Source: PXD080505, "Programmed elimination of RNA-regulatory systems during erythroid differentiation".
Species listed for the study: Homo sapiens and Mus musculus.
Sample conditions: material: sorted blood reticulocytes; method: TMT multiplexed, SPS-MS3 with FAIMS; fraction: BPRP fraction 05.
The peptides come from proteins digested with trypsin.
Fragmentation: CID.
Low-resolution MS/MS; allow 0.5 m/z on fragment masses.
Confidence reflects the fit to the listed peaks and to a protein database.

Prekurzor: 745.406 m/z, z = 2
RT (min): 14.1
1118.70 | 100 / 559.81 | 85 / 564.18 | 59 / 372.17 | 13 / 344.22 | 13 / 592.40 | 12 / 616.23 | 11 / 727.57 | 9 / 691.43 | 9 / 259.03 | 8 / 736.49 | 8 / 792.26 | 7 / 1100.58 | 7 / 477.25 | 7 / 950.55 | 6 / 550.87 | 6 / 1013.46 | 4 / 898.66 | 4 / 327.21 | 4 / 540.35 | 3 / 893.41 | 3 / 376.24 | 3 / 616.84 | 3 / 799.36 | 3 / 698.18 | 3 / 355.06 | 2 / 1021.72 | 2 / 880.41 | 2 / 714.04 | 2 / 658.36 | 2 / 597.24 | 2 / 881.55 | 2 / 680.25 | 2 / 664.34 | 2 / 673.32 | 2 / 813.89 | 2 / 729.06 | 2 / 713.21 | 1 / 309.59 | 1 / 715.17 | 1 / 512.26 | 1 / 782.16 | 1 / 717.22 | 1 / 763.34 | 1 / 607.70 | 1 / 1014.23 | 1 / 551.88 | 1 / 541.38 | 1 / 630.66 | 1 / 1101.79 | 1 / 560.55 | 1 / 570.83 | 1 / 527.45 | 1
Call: SGNIPAGTTVDTK[TMT6plex] - secure
Modified residues: a TMT 6/10/11-plex tag on K13 | Formula: C60[13C]4H109N16[15N]O23 | Monoisotopic mass: 1488.7987 Da | Intensity explained: 75% | Measured neutral mass: 1488.797 Da | Order not shown by the fragments: S1-N3
Fragment annotation:
mz,ion
259.03,b3
344.22,a4
355.06,b4-NH3
372.17,b4
376.24,y1
477.25,y2
540.35,b6
541.38,b6+i
550.87,y9-H2O^2
559.81,y9^2
592.40,y3
597.24,b7
616.23,y10^2
691.43,y4
698.18,b8
736.49,p-H2O^2
792.26,y5
799.36,b9
880.41,b10-H2O
893.41,y6
898.66,b10
950.55,y7
1013.46,b11
1021.72,y8
1100.58,y9-H2O
1118.70,y9